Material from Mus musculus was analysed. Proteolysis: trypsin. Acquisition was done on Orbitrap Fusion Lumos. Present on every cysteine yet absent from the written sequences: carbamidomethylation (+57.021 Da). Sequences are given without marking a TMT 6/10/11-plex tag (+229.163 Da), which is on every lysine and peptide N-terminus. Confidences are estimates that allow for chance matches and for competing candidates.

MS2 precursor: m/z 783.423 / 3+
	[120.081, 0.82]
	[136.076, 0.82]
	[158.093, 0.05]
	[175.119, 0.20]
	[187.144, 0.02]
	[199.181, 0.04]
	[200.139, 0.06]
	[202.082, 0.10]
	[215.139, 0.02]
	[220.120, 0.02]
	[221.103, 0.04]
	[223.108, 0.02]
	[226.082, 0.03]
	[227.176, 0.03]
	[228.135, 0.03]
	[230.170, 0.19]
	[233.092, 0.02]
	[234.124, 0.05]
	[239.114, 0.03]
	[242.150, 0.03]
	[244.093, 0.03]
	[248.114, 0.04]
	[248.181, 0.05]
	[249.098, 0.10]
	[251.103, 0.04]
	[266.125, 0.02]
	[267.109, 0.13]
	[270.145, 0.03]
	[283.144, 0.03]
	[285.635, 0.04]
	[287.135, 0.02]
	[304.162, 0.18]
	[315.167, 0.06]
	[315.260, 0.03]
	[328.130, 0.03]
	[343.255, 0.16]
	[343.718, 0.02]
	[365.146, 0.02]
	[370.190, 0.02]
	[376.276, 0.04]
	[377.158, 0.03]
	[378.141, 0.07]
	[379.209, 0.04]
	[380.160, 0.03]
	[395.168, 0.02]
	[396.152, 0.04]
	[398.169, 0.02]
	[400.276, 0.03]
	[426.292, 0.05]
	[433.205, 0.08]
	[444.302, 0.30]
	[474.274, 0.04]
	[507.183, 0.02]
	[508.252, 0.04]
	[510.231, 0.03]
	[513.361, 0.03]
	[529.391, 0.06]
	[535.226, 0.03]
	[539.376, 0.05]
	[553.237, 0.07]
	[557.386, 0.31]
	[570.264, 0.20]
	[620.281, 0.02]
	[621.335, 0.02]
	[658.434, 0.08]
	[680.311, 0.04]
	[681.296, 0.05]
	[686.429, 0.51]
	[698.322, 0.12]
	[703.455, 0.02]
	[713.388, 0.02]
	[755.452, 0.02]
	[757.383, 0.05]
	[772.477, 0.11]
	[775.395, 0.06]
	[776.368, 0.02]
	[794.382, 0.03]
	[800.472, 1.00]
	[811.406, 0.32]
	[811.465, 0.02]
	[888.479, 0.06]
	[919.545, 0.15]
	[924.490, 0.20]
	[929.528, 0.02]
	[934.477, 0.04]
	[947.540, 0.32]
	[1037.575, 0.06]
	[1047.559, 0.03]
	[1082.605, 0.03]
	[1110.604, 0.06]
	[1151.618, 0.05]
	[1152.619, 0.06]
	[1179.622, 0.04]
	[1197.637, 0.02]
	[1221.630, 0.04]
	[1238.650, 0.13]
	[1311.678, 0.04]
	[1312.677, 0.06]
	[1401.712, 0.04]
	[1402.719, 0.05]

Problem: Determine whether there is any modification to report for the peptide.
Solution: No, there is none to report.

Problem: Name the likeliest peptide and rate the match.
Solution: LTLENFYSNLILQHEER - almost certain

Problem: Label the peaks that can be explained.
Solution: 120.081 -> imm F | 136.076 -> imm Y | 158.093 -> y1-NH3 | 175.119 -> y1 | 187.144 -> int. TL-CO | 199.181 -> int. LI-CO | 200.139 -> int. NL-CO | 202.082 -> int. SN | 215.139 -> int. TL | 223.108 -> int. YS-CO | 226.082 -> int. EN-H2O | 227.176 -> int. LI | 228.135 -> int. NL | 230.170 -> whole tag | 233.092 -> int. YS-H2O | 239.114 -> int. HE-CO | 242.150 -> int. LQ | 244.093 -> int. EN | 249.098 -> int. HE-H2O | 251.103 -> int. YS | 266.125 -> int. QH | 267.109 -> int. HE | 285.635 -> y4(2+) | 287.135 -> y2-NH3 | 304.162 -> y2 | 315.167 -> int. SNL | 315.260 -> a1 | 343.255 -> b1 | 365.146 -> int. YSN | 377.158 -> int. QHE-H2O | 378.141 -> int. HEE-H2O | 379.209 -> int. LQH | 380.160 -> int. FYS-H2O | 395.168 -> int. QHE | 396.152 -> int. HEE | 398.169 -> int. FYS | 426.292 -> b2-H2O | 433.205 -> y3 | 444.302 -> b2 | 508.252 -> int. LQHE | 529.391 -> a3 | 539.376 -> b3-H2O | 553.237 -> y4-NH3 | 557.386 -> b3 | 570.264 -> y4 | 658.434 -> a4 | 680.311 -> y5-H2O | 681.296 -> y5-NH3 | 686.429 -> b4 | 698.322 -> y5 | 772.477 -> a5 | 794.382 -> y6-NH3 | 800.472 -> b5 | 811.406 -> y6 | 919.545 -> a6 | 924.490 -> y7 | 929.528 -> b6-H2O | 947.540 -> b6 | 1037.575 -> y8 | 1082.605 -> a7 | 1110.604 -> b7 | 1151.618 -> y9 | 1152.619 -> y9 M+1 | 1179.622 -> b8-H2O | 1197.637 -> b8 | 1221.630 -> y10-NH3 | 1238.650 -> y10 | 1311.678 -> b9 | 1312.677 -> b9 M+1 | 1401.712 -> y11 | 1402.719 -> y11 M+1

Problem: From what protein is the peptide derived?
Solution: Serine/threonine-protein kinase 38-like (Stk38l, Q7TSE6), residues 26 to 42.

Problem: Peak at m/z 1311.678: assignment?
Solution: m/z 1311.678: b9, the first 9 residues (LTLENFYSN), charge 1+.

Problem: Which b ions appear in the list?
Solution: b1, b2, b3, b4, b5, b6, b7, b8 and b9.